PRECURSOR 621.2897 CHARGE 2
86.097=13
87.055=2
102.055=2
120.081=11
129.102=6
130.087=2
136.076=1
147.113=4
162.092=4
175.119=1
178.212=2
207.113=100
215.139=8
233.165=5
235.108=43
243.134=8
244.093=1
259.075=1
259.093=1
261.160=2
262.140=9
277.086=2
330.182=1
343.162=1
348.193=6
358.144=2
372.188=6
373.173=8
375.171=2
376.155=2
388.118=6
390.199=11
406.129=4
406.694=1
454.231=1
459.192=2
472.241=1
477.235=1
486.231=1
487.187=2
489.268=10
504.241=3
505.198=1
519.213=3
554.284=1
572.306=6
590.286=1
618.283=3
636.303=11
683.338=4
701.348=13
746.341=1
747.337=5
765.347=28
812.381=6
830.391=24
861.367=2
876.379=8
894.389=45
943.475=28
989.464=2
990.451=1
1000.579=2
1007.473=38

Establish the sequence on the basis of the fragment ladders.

The uncharged mass of the precursor at m/z 621.2897 (2+) is 1240.565 Da.

y series, reading in from the C-terminus, initial value water plus a proton (19.018):
y1 147.113: +128.095 = K
y2 262.140: +115.027 = D
y3 390.199: +128.059 = Q
y4 489.268: +99.069 = V
y5 636.303: +147.035 = M(+15.99)
y6 765.347: +129.044 = E
y7 894.389: +129.042 = E
y8 1007.473: +113.084 = L/I
Last y -> MH+ (whole peptide): 234.10 = a gap that fits A + Y, or F + S, or H + P (order open)

b series, read from the N-terminus, beginning at a proton (1.007):
b2 235.108: +234.101 = a gap that fits A + Y, or F + S, or H + P (order open)
b3 348.193: +113.085 = L/I
b4 477.235: +129.042 = E

These singly charged ions give only part of the sequence: {234.101}LEEM[Oxidation]VQDK. Leu and Ile weigh the same, so both are written L.

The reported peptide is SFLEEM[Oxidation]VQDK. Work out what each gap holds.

The gap of 234.101 is SF, calculated 234.100.
Whole peptide: calculated 1240.565 Da, measured 1240.565.

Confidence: firm
Assignments:
- imm(L/I), 86.10
- imm(E), 102.06
- imm(F), 120.08
- y1-H2O, 129.10
- y1-NH3, 130.09
- y1, 147.11
- a2, 207.11
- LE-CO internal, 215.14
- FL-CO internal, 233.17
- b2, 235.11
- LE internal, 243.13
- QD internal, 244.09
- EM[Oxidation]-H2O internal, 259.08
- EE internal, 259.09
- FL internal, 261.16
- y2, 262.14
- EM[Oxidation] internal, 277.09
- b3-H2O, 330.18
- VQD internal, 343.16
- b3, 348.19
- EM[Oxidation]V-H2O internal, 358.14
- y3-H2O, 372.19
- y3-NH3, 373.17
- M[Oxidation]VQ internal, 375.17
- EM[Oxidation]V internal, 376.16
- EEM[Oxidation]-H2O internal, 388.12
- y3, 390.20
- EEM[Oxidation] internal, 406.13
- y4-NH3, 472.24
- b4, 477.24
- y4, 489.27
- y8++, 504.24
- EEM[Oxidation]V internal, 505.20
- LEEM[Oxidation] internal, 519.21
- y5-CH4SO, 572.31
- y5, 636.30
- y6-CH4SO, 701.35
- y6-H2O, 747.34
- y6, 765.35
- y7-CH4SO, 830.39
- y7-H2O, 876.38
- y7, 894.39
- y8-CH4SO, 943.48
- y8-H2O, 989.46
- y8-NH3, 990.45
- y8, 1007.47